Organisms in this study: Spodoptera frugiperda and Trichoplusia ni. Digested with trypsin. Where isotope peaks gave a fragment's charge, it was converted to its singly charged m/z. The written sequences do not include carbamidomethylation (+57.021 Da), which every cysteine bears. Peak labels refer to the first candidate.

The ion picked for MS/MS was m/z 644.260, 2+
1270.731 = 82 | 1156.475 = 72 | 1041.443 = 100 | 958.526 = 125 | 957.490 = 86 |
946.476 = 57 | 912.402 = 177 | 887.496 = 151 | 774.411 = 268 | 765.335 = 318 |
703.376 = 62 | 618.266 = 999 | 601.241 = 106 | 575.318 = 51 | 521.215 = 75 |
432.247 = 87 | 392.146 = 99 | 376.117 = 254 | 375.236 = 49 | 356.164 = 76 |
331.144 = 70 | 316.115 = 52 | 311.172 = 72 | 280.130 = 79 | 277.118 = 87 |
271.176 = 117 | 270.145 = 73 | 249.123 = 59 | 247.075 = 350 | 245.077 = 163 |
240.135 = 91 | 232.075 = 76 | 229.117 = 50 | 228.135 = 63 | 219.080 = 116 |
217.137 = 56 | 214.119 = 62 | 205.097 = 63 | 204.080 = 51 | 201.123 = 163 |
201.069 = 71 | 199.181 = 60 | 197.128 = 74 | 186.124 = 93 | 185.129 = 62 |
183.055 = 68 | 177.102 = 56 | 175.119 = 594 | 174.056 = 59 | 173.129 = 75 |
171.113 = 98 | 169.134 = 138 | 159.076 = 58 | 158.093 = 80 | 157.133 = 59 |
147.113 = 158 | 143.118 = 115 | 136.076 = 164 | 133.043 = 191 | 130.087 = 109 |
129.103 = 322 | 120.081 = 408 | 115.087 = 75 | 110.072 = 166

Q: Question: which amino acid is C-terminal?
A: Arginine, symbol R.

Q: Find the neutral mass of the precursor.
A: 1286.505 Da, i.e. (m/z − 1.00728) × 2.

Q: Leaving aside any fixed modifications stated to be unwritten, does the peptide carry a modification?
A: No, none to report.

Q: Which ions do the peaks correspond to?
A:
| m/z | ion |
|---|---|
| 175.119 | y1 +R |
| 521.215 | y4 +GCE |
| 618.266 | y5 +P |
| 765.335 | y6 +F |
| 912.402 | y7 +F |
| 1041.443 | y8 +E |
| 1156.475 | y9 +D |
| 247.075 | b2 +MD |
| 376.117 | b3 +E |
| 158.093 | y1-NH3 |
| 601.241 | y5-NH3 |
| 219.080 | a2 |
| 245.077 | int(DE) |
| 249.123 | int(EF-CO) |
| 277.118 | int(EF) |
| 392.146 | int(DEF) |
| 120.081 | immonium F |
| 133.043 | immonium C(cam) |

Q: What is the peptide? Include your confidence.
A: MDEFFPGCER
Confidence: high
Not ruled out: -